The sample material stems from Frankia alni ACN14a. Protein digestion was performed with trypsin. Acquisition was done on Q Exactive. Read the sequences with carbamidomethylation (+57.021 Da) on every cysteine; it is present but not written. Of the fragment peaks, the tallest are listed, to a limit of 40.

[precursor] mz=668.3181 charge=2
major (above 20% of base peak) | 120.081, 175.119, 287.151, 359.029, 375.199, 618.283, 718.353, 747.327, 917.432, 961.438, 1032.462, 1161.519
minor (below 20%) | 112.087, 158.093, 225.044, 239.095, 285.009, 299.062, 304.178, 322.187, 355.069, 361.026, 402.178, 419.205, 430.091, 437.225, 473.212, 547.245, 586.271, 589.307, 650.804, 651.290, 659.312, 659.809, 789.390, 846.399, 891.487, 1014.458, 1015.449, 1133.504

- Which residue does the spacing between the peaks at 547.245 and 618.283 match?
  With a residue mass of 71.037, alanine (A) matches the gap of 71.038.

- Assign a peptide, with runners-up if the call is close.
  FRDAVEAGDAER
Posterior probability: 99%
Other contenders: none

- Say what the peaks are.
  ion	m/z
y1	175.119
y3	375.199
y5	547.245
y6	618.283
y7	747.327
y9	917.432
b2	304.178
b3	419.205
b5	589.307
b6	718.353
b7	789.390
b9	961.438
b11	1161.519
y1-NH3	158.093
y11-NH3^2	586.271
b2-NH3	287.151
b3-NH3	402.178
b4-NH3	473.212
b10-H2O	1014.458
b10-NH3	1015.449
prec-H2O^2	659.312
prec-NH3^2	659.809
immonium R-NH3	112.087
immonium F	120.081